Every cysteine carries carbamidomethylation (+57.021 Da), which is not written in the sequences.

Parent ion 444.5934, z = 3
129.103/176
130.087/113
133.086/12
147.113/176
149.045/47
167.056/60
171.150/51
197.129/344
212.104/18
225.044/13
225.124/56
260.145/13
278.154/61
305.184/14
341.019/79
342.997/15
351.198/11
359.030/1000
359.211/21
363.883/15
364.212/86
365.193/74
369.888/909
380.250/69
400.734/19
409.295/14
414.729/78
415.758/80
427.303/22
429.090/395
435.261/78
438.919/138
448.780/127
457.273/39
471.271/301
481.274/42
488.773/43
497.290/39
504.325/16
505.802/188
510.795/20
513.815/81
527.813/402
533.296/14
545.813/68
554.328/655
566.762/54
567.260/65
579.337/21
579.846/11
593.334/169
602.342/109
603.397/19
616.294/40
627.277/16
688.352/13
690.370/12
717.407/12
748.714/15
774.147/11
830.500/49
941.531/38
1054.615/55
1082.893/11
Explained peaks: [(129.103, "y1-H2O+"), (130.087, "y1-NH3+"), (147.113, "y1+"), (197.129, "a2+"), (212.104, "internal-PN"), (225.124, "b2+"), (260.145, "y2-H2O+"), (278.154, "y2+"), (365.193, "b6++"), (369.888, "y9+++"), (380.250, "y6++"), (414.729, "b7++"), (438.919, "parent-NH3+++"), (448.780, "y7++"), (471.271, "b8++"), (497.290, "y8-NH3++"), (504.325, "y4+"), (505.802, "y8++"), (527.813, "b9++"), (545.813, "y9-NH3++"), (554.328, "y9++"), (593.334, "b10++"), (603.397, "y5+"), (941.531, "b8+"), (1054.615, "b9+")]
Rank 1: [-17.0265]-QLPNHRVLIMK
Estimated probability: 99%
Other candidates: nothing close
Mods: cyclisation to pyroglutamate on the N-terminus
Molecular formula: C60H102N18O14S
Calculated monoisotopic mass: 1330.7544 Da
Neutral mass: 1330.758 Da
Residues the ladder does not order: Q1-L2

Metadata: Derived from Homo sapiens. Cleavage enzyme: trypsin. Fragmentation = HCD.